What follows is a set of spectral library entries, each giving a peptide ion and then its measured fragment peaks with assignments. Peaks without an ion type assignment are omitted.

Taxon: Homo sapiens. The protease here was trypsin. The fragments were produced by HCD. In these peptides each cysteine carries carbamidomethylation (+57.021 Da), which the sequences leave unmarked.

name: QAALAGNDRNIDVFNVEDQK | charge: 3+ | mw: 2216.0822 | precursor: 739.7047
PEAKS
101.07: 150 (a(1)+)
102.06: 72 (imm(E))
120.08: 190 (imm(F))
129.10: 235 (y(1)-H2O+)
130.09: 117 (y(1)-NH3+)
147.11: 188 (y(1)+)
172.11: 173 (a(2)+)
182.09: 183 (b(2)-H2O+)
200.10: 280 (b(2)+)
201.12: 100 (internal-ID-CO)
229.12: 97 (internal-ID)
244.09: 89 (internal-DQ)
245.08: 42 (internal-ED)
253.13: 118 (b(3)-H2O+)
254.11: 121 (b(3)-NH3+)
257.16: 197 (y(2)-H2O+)
258.15: 292 (y(2)-NH3+)
271.14: 237 (b(3)+)
275.17: 410 (y(2)+)
366.21: 117 (b(4)-H2O+)
367.20: 309 (b(4)-NH3+)
390.20: 150 (y(3)+)
438.24: 71 (b(5)-NH3+)
519.24: 162 (y(4)+)
611.30: 204 (b(12)-H2O++)
618.31: 105 (y(5)+)
660.83: 105 (y(11)++)
732.36: 152 (y(6)+)
733.70: 1000 (prec-H2O+++)
791.39: 151 (b(15)-H2O++)
791.88: 89 (b(15)-NH3++)
873.41: 118 (y(15)-NH3++)
879.42: 280 (y(7)+)
881.92: 526 (y(15)++)
908.92: 102 (y(16)-NH3++)
917.44: 605 (y(16)++)
962.96: 210 (b(18)-H2O++)
973.98: 284 (y(17)++)
978.49: 203 (y(8)+)
1009.50: 365 (y(18)++)
1036.00: 39 (b(19)++)
1045.01: 112 (y(19)++)
1093.51: 83 (y(9)+)
$$$$
Estimated probability: 99%

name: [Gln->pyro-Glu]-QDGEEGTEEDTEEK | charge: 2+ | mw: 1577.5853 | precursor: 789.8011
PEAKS
129.10: 61 (y(1)-H2O+)
147.11: 135 (y(1)+)
187.07: 640 (internal-GE)
227.07: 144 (b(2)+)
241.08: 73 (internal-EE-H2O)
258.15: 74 (y(2)-H2O+)
259.09: 74 (internal-EE)
276.16: 161 (y(2)+)
298.10: 252 (internal-GEE-H2O)
316.11: 152 (internal-GEE)
385.14: 73 (a(4)+)
387.19: 159 (y(3)-H2O+)
395.12: 175 (b(4)-H2O+)
413.13: 323 (b(4)+)
506.25: 272 (y(4)+)
542.18: 79 (b(5)+)
621.27: 294 (y(5)+)
750.32: 432 (y(6)+)
811.27: 68 (b(8)-H2O+)
861.34: 69 (y(7)-H2O+)
879.36: 424 (y(7)+)
980.41: 248 (y(8)+)
1019.41: 366 (y(9)-H2O+)
1037.43: 1000 (y(9)+)
1148.47: 168 (y(10)-H2O+)
1166.48: 265 (y(10)+)
$$$$
Estimated probability: 99%

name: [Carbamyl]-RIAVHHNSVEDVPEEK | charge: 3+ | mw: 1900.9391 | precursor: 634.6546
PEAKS
147.11: 250 (y(1)+)
199.11: 89 (internal-PE-CO)
227.10: 171 (internal-PE)
258.14: 316 (y(2)-H2O+)
276.16: 359 (y(2)+)
356.15: 237 (internal-PEE)
379.22: 145 (b(6)++)
387.19: 91 (y(3)-H2O+)
436.24: 303 (b(7)++)
470.75: 135 (b(8)-H2O++)
479.75: 149 (b(8)++)
483.30: 227 (b(4)+)
502.25: 959 (y(4)+)
520.28: 109 (b(9)-H2O++)
592.37: 115 (a(5)+)
593.81: 96 (b(10)++)
601.32: 409 (y(5)+)
603.34: 194 (b(5)-NH3+)
620.36: 1000 (b(5)+)
628.98: 258 (prec-NH3+++)
641.80: 237 (y(11)++)
642.81: 347 (b(11)-NH3++)
651.32: 994 (b(11)++)
692.35: 128 (b(12)-NH3++)
700.86: 291 (b(12)++)
757.42: 157 (b(6)+)
845.38: 143 (y(7)+)
944.46: 137 (y(8)+)
1031.49: 270 (y(9)+)
1145.53: 273 (y(10)+)
$$$$
Estimated probability: 99%